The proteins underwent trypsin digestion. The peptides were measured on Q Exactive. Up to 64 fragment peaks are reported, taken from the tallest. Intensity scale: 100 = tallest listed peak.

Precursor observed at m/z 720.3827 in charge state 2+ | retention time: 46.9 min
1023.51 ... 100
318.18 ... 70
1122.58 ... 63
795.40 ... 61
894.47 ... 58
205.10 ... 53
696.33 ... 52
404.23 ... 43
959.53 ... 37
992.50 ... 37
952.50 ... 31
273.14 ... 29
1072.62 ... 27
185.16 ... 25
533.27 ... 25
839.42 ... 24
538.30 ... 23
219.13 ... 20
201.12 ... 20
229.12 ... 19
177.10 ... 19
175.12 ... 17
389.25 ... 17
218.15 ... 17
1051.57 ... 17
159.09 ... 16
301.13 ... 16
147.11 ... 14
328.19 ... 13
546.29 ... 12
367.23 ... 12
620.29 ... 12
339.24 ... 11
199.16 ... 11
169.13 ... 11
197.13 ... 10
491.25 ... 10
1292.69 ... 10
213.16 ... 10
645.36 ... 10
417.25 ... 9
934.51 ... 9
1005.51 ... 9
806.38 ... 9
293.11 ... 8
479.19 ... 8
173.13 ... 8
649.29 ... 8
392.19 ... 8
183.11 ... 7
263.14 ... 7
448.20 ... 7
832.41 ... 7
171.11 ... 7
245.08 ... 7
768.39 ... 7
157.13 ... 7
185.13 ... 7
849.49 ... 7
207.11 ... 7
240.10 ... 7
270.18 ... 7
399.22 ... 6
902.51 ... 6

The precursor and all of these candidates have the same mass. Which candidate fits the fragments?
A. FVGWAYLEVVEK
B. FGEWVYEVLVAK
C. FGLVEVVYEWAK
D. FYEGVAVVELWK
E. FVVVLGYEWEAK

C = FGLVEVVYEWAK.

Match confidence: secure, 99%
Peaks accounted for: 147.11: y1, 159.09: Imm-W, 171.11: internal GL, 177.10: a2, 185.16: internal LV-CO, 201.12: y2-NH3, 205.10: b2, 213.16: internal LV, 218.15: y2, 229.12: internal VE, 263.14: internal VY, 270.18: internal GLV, 293.11: internal YE, 318.18: b3, 328.19: internal VEV, 389.25: a4, 399.22: internal GLVE, 404.23: y3, 417.25: b4, 479.19: internal YEW, 491.25: internal EVVY, 533.27: y4, 546.29: b5, 645.36: b6, 696.33: y5, 795.40: y6, 894.47: y7, 1023.51: y8, 1122.58: y9, 1292.69: y11